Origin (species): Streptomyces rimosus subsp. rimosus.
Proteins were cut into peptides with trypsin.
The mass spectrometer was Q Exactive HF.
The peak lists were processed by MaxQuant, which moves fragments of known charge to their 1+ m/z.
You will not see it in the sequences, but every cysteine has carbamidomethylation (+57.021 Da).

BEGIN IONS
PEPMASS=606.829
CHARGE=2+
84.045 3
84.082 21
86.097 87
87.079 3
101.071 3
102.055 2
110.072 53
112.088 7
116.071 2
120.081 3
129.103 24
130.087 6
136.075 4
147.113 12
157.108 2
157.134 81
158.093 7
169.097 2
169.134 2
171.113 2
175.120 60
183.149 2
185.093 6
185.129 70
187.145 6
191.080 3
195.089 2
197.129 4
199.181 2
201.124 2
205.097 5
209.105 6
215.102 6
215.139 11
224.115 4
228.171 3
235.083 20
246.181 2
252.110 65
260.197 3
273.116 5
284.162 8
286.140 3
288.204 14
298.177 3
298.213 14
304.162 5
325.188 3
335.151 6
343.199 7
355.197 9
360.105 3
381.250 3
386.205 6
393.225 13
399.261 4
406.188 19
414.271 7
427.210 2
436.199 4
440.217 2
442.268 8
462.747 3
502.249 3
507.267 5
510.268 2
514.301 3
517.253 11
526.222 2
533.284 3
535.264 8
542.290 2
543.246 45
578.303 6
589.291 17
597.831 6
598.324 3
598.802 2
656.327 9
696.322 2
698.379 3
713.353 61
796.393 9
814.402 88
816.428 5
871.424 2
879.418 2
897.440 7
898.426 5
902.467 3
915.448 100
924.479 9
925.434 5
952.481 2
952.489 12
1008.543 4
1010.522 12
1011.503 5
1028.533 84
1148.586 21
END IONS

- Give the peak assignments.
  175.120 is y1 | 335.151 is y2 | 406.188 is y3 | 543.246 is y4 | 656.327 is y5 | 713.353 is y6 | 814.402 is y7 | 915.448 is y8 | 1028.533 is y9 | 185.129 is b2 | 298.213 is b3 | 399.261 is b4 | 157.108 is y1-H2O | 158.093 is y1-NH3 | 526.222 is y4-NH3 | 696.322 is y6-NH3 | 796.393 is y7-H2O | 897.440 is y8-H2O | 898.426 is y8-NH3 | 1010.522 is y9-H2O | 1011.503 is y9-NH3 | 381.250 is b4-H2O | 157.134 is a2 | 597.831 is prec-H2O^2 | 171.113 is int(GI) | 187.145 is int(LT-CO) | 197.129 is int(LT-H2O) | 209.105 is int(HA) | 215.139 is int(LT) | 86.097 is immonium L/I | 110.072 is immonium H | 112.088 is immonium R-NH3

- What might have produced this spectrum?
  AILTTGIHACR
ID confidence: 99%

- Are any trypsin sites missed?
  No site was missed.

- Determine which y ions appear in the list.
  y1, y2, y3, y4, y5, y6, y7, y8 and y9.